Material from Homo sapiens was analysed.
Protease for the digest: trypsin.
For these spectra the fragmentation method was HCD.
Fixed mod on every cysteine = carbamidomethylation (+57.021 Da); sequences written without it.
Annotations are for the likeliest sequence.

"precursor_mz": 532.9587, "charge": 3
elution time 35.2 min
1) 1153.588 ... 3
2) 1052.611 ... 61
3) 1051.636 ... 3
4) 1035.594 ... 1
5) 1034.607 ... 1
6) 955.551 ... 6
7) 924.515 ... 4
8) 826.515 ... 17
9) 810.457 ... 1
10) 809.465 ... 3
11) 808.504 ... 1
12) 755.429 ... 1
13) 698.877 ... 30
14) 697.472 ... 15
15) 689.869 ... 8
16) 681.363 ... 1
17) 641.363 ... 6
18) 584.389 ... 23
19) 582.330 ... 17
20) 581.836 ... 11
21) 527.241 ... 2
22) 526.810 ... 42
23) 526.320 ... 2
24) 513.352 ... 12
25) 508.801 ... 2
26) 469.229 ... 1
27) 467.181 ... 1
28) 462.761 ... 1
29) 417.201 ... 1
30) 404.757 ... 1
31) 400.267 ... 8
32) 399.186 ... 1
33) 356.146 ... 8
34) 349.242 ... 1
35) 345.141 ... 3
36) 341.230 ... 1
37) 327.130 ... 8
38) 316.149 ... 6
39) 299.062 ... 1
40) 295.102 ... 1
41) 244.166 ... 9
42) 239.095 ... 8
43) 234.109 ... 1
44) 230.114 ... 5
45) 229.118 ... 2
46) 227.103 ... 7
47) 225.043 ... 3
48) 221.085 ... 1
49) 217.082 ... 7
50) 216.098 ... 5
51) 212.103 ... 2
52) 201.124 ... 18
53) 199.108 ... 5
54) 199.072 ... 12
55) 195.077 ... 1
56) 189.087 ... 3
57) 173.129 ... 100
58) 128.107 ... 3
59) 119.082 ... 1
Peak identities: {"y2": 244.166, "y3": 400.267, "y4": 513.352, "y5": 584.389, "y6": 697.472, "y6++": 349.242, "y7": 826.515, "y8": 955.551, "y9": 1052.611, "y9++": 526.810, "y11++": 641.363, "y12++": 698.877, "b2": 201.124, "b3": 316.149, "b4": 417.201, "y9-H2O": 1034.607, "y9-NH3": 1035.594, "y10-H2O++": 581.836, "y10-NH3++": 582.330, "y12-H2O++": 689.869, "b4-H2O": 399.186, "a2": 173.129, "internal DT-CO": 189.087, "internal DT-H2O": 199.072, "internal PE-CO": 199.108, "internal TQ-H2O": 212.103, "internal DT": 217.082, "internal PE": 227.103, "internal LD": 229.118, "internal TQ": 230.114, "internal DTQ-H2O": 327.130, "internal ALR": 341.230, "internal DTQ": 345.141, "internal PEQ(+0.98)": 356.146, "internal PEQ(+0.98)L": 469.229}
Putative IDs:
  SLDTQPEQ(+0.98)LALRPK - 0.99
PTMs: deamidation on Q8 | Formula: C69H117N19O24 | Error: +1.5 ppm | Bonds covered: 11 of 13 | Source protein: Apoptosis-inducing factor 3 (AIFM3, Q96NN9) | Protein positions: 241-254 | Neutral mass: 1595.854 Da | Residues whose order the peaks leave open: S1-L2, P13-K14